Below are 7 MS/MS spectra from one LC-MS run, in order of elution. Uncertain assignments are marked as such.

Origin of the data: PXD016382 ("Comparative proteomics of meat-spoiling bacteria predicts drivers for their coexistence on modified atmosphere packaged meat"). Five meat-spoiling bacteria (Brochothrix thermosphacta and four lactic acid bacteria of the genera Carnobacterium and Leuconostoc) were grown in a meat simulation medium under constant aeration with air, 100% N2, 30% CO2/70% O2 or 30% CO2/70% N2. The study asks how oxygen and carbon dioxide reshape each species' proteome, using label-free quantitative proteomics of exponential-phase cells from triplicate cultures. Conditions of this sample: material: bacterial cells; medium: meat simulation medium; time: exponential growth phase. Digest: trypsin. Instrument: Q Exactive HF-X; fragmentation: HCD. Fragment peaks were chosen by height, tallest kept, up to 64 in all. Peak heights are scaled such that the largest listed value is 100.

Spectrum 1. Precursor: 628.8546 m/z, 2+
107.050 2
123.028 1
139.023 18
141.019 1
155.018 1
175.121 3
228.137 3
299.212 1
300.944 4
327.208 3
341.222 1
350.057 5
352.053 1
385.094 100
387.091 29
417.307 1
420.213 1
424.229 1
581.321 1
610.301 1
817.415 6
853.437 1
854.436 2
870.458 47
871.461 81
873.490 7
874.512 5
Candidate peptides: none found

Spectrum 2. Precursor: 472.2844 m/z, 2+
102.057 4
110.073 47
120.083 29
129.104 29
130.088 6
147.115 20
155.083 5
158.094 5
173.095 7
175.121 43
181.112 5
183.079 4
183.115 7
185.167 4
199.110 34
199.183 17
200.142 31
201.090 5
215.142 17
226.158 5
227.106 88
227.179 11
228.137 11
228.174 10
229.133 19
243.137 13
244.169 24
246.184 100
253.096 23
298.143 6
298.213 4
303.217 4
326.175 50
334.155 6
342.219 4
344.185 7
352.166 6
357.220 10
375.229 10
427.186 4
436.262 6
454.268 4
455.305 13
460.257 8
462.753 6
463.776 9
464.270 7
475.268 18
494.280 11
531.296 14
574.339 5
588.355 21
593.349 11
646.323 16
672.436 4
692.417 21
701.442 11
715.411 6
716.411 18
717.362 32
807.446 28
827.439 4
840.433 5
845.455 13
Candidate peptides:
1. ELIIGDRK (likely, 75%)
Marked peaks:
102.057  a1
129.104  y1-H2O
130.088  y1-NH3
147.115  y1
215.142  a2
229.133  y4-H2O²⁺
243.137  b2
303.217  y2
342.219  y6-H2O²⁺
463.776  precursor-NH3²⁺
475.268  y4
588.355  y5
701.442  y6

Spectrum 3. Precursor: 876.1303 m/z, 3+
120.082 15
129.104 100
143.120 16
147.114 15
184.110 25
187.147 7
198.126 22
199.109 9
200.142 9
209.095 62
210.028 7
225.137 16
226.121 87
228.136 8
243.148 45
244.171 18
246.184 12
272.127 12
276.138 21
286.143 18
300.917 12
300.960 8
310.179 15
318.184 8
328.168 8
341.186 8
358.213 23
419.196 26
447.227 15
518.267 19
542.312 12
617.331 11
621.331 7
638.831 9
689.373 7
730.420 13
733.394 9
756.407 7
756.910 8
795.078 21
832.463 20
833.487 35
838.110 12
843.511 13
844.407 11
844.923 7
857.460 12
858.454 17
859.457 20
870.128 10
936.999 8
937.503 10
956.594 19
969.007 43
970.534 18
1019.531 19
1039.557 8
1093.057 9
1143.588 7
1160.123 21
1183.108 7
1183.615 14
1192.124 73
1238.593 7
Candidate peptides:
1. NKPTFTPNVDM[Oxidation]GDHVIIINAGEVK isolated at M+1 (probable, 90%)
Intensity explained: 53%
Bonds covered: 12 of 23
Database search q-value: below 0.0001
Marked peaks:
120.082  Imm-F
129.104  y1-H2O
147.114  y1
225.137  b2-H2O
226.121  b2-NH3
243.148  b2
246.184  y2
286.143  int. GEV
447.227  int. PTFT
617.331  y6
689.373  b6
730.420  y7
756.407  y14²⁺
756.910  y14²⁺ isotope
795.078  y22³⁺
843.511  y8
870.128  precursor-NH3³⁺
956.594  y9
969.007  y18²⁺
1019.531  y19²⁺
1093.057  y20²⁺
1143.588  y21²⁺
1160.123  y22-CH4SO²⁺
1183.108  y22-H2O²⁺
1183.615  y22-NH3²⁺
1192.124  y22²⁺

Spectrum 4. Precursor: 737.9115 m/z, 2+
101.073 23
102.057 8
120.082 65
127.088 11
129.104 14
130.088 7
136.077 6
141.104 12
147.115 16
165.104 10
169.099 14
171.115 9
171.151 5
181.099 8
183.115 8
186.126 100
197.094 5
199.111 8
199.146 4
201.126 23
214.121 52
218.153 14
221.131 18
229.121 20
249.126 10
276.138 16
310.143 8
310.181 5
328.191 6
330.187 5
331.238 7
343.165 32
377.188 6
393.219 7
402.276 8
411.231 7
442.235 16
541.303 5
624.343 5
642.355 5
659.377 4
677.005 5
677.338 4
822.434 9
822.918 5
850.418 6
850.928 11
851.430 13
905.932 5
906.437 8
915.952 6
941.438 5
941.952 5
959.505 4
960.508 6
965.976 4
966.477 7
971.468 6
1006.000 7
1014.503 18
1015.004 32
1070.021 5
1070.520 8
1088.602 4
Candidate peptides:
1. YTELTHLDILQK isolated at M+1 (unlikely, 35%)
Marked peaks:
102.057  Imm-E
129.104  y1-H2O
130.088  y1-NH3
136.077  Imm-Y
147.115  y1

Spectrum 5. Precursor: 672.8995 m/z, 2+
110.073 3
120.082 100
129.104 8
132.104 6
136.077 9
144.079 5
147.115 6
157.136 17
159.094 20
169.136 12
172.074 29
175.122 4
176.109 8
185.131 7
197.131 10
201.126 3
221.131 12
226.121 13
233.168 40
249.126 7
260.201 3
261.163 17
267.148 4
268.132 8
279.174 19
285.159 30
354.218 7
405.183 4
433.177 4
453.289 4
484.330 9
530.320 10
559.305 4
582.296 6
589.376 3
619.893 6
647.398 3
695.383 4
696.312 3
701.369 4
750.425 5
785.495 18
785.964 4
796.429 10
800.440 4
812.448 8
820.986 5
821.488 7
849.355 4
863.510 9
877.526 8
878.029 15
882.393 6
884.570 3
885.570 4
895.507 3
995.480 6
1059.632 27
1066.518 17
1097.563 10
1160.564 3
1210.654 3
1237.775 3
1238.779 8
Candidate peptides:
1. NGLPVINNYVLK isolated at M+1 (confident, 99%)
Intensity explained: 24%
Bonds covered: 6 of 11
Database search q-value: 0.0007
Marked peaks:
129.104  y1-H2O
136.077  Imm-Y
144.079  a2
147.115  y1
172.074  b2
260.201  y2
267.148  b3-H2O
268.132  b3-NH3
285.159  b3
530.320  y9²⁺
701.369  int. PVINNY
750.425  y6
863.510  y7
1059.632  y9

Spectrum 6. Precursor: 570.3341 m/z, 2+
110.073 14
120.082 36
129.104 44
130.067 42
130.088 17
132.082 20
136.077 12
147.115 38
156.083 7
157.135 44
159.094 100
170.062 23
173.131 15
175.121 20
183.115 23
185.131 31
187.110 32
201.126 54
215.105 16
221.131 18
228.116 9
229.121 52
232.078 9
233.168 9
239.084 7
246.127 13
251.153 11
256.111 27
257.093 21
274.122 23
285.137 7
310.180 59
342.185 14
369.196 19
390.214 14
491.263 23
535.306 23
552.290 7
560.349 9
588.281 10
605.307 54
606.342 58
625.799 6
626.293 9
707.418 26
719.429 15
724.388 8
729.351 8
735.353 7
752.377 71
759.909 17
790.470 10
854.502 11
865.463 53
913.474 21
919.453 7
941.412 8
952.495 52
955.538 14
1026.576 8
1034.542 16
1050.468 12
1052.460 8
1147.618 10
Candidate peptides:
1. LATFFSNIVK (probable, 85%)
Error: +13.2 ppm
Intensity explained: 18%
Bonds covered: 5 of 9
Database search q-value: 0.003
Termini: one end was not made by the enzyme
Marked peaks:
120.082  Imm-F
129.104  y1-H2O
130.088  y1-NH3
147.115  y1
157.135  a2
185.131  b2
560.349  y5
707.418  y6
955.538  y8
1026.576  y9

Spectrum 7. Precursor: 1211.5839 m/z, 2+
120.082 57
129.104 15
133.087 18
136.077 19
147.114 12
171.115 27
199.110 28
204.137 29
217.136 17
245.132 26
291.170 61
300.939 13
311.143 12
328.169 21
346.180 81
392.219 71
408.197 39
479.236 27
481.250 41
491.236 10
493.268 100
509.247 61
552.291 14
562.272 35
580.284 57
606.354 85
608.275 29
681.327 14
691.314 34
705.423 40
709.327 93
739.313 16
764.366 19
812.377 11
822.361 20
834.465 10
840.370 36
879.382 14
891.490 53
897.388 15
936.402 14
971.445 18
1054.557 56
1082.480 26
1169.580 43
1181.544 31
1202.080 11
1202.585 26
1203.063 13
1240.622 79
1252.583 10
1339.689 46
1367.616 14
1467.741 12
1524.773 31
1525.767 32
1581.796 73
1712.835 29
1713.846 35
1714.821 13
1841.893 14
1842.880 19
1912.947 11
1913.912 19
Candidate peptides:
1. TPFYAEMGGQVADYGEVLTTSGK isolated at M+1 (confident, 99%)
Intensity explained: 90%
Bonds covered: 21 of 22
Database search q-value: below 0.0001
Marked peaks:
120.082  Imm-F
129.104  y1-H2O
136.077  Imm-Y
147.114  y1
171.115  a2
199.110  b2
204.137  y2
217.136  int. PF-CO
245.132  int. PF
291.170  y3
311.143  int. FY
328.169  b3-H2O
346.180  b3
392.219  y4
408.197  int. PFY
479.236  int. PFYA
481.250  a4
491.236  b4-H2O
493.268  y5
509.247  b4
552.291  a5
562.272  b5-H2O
580.284  b5
606.354  y6
691.314  b6-H2O
705.423  y7
709.327  b6
812.377  a7
822.361  b7-H2O
834.465  y8
840.370  b7
879.382  b8-H2O
891.490  y9
897.388  b8
936.402  b9-H2O
1054.557  y10
1082.480  b10
1169.580  y11
1181.544  b11
1202.080  precursor-H2O²⁺
1202.585  precursor-H2O²⁺ isotope
1240.622  y12
1252.583  b12
1339.689  y13
1367.616  b13
1467.741  y14
1524.773  y15
1525.767  y15 isotope
1581.796  y16
1712.835  y17
1713.846  y17 isotope
1841.893  y18